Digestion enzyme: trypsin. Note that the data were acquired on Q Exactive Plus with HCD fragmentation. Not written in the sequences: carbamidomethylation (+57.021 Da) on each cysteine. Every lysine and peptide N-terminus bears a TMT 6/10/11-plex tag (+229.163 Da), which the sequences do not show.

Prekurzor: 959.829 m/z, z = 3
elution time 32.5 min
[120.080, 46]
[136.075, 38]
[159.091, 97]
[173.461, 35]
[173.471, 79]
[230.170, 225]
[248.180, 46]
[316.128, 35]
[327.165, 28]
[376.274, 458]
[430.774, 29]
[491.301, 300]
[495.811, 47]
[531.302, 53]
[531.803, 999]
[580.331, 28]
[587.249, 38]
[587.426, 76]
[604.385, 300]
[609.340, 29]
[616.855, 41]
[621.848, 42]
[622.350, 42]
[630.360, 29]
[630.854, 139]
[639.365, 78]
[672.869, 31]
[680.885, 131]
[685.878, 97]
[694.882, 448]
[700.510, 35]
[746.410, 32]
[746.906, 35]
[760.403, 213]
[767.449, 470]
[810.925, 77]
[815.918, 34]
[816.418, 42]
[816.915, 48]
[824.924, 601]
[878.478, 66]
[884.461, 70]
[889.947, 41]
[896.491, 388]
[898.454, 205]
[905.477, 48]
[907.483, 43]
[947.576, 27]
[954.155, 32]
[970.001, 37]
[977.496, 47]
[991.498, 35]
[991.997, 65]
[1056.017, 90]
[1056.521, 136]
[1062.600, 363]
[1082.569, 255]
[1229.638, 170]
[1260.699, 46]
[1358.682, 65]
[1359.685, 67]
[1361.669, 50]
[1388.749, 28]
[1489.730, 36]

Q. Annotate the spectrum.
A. y1 +K 376.274; y2 +D 491.301; y3 +L 604.385; y4 +Y 767.449; y5 +E 896.491; y6 +W 1082.569; y7 +F 1229.638; y8 +E 1358.682; y9 +M 1489.730; b1 +K 587.426; b2 +L 700.510; b3(2+) +C 430.774; b4 +S 947.576; b5 +D 1062.600; b5(2+) 531.803; b6(2+) +P 580.331; b7 +T 1260.699; b7(2+) 630.854; b8 +Q 1388.749; b8(2+) 694.882; b9(2+) +M 760.403; b10(2+) +E 824.924; b11(2+) +F 898.454; b12(2+) +W 991.498; b13(2+) +E 1056.017; y5-H2O 878.478; b7-H2O(2+) 621.848; b8-H2O(2+) 685.878; b10-H2O(2+) 815.918; b10-NH3(2+) 816.418; b11-NH3(2+) 889.947; precursor-NH3(3+) 954.155; int WE 316.128; int PTQ 327.165; int PTQME 587.249; Imm-F 120.080; Imm-Y 136.075; Imm-W 159.091; whole tag 230.170; b7-H2O(2+) isotope 622.350; b10-NH3(2+) isotope 816.915; b12(2+) isotope 991.997; b13(2+) isotope 1056.521; y8 isotope 1359.685

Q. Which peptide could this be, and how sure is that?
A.
* KLCSDPTQMEFWEYLDK (0.99)

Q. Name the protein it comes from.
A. Globin-sensor domain-containing protein (CTHT_0003760, G0RZQ1, Chaetomium thermophilum), residues 109 to 125.